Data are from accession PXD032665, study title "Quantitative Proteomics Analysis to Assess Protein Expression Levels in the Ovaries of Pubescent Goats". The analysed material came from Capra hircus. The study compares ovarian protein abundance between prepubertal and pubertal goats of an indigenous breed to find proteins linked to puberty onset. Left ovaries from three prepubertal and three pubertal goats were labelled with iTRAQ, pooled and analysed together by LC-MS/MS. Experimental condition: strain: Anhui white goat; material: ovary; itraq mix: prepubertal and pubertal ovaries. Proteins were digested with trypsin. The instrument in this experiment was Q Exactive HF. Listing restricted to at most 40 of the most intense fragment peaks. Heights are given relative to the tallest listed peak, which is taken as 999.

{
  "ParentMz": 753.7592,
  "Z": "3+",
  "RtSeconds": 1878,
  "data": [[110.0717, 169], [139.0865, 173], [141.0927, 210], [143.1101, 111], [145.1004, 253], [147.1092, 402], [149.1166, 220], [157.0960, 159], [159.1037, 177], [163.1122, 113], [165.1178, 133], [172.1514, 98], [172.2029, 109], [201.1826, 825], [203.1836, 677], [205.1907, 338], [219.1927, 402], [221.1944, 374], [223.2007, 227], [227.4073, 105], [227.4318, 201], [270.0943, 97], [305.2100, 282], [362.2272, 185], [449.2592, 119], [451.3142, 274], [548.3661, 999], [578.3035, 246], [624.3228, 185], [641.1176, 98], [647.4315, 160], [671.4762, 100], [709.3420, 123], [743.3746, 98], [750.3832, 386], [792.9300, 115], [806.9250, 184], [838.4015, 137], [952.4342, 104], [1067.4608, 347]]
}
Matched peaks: y1 451.3142 | y2 548.3661 | y3 647.4315 | b1 362.2272 | b2 449.2592 | b3 578.3035 | b4 709.3420 | b5 838.4015 | b6 952.4342 | b7 1067.4608 | b8²⁺ 750.3832 | b9²⁺ 806.9250 | cleaved tag 305.2100
Best candidate: [iTRAQ8plex]-GSEMENDK[iTRAQ8plex]IVPK[iTRAQ8plex] (99%)
Mods: an iTRAQ 8-plex tag on the N-terminus, an iTRAQ 8-plex tag on K8 and an iTRAQ 8-plex tag on K12 | Formula: C77[13C]21H167N24[15N]3O30S | Calculated mass: 2258.2708 Da | Precursor error: -6.7 ppm | Matched intensity: 36% | Bonds covered: 11 of 11 | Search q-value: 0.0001 | From protein: DCC-interacting protein 13-beta (APPL2, A0A8C2NK09) | Residues: 443-454 | Order not shown by the fragments: none